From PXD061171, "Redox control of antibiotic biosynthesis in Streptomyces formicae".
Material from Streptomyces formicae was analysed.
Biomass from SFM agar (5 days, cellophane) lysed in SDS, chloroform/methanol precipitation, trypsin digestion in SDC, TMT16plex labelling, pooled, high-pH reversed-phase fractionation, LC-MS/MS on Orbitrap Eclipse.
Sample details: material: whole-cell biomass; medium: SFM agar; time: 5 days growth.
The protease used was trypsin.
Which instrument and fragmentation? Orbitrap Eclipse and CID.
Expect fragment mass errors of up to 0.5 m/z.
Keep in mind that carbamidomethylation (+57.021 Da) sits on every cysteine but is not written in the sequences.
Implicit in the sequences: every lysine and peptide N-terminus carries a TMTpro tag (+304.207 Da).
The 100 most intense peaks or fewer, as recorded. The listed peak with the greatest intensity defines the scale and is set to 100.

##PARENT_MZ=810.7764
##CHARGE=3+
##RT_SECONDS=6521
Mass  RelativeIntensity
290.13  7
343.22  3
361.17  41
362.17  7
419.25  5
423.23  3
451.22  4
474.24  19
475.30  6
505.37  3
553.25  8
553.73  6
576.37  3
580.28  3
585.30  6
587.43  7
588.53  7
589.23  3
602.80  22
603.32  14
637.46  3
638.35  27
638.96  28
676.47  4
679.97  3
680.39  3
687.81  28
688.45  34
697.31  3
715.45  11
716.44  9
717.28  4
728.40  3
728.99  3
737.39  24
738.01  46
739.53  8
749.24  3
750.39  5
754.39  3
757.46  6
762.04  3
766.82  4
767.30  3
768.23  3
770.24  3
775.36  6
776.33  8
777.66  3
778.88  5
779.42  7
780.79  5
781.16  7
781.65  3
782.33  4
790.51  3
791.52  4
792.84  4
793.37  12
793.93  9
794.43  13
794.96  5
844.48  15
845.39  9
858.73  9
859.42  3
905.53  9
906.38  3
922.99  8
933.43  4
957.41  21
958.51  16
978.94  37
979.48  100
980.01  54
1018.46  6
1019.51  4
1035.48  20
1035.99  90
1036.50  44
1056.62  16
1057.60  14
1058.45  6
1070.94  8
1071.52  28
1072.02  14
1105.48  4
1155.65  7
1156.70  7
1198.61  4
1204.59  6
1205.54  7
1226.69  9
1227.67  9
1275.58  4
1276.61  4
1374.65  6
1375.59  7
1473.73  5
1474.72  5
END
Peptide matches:
  TVANNEDGVAVVIEQILADR 90%
Chemical formula: C98[13C]7H177N27[15N]2O36; Intensity explained: 49%; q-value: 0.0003; Organism: Streptomyces formicae; Observed mass: 2429.307 Da; Residues whose order the peaks leave open: T1-V2, N4-E6, D7-G8, D19-R20
Assigned peaks:
y(2) 290.13
y(3)-H2O 343.22
y(3) 361.17
y(3)+i 362.17
y(4) 474.24
y(4)+i 475.30
b(2) 505.37
b(3) 576.37
y(5) 587.43
b(9)²⁺ 602.80
b(10)²⁺ 638.35
b(11)²⁺ 687.81
y(6) 715.45
b(12)²⁺ 737.39
b(13)²⁺ 794.43
y(7) 844.48
y(7)+i 845.39
b(14)²⁺ 858.73
a(6) 905.53
b(6) 933.43
y(8) 957.41
b(16)²⁺ 979.48
b(17)²⁺ 1035.99
y(9) 1056.62
b(18)²⁺ 1071.52
b(8) 1105.48
y(10) 1155.65
b(9) 1204.59
y(11) 1226.69
b(10) 1275.58
b(10)+i 1276.61
b(11) 1374.65
b(12) 1473.73
b(12)+i 1474.72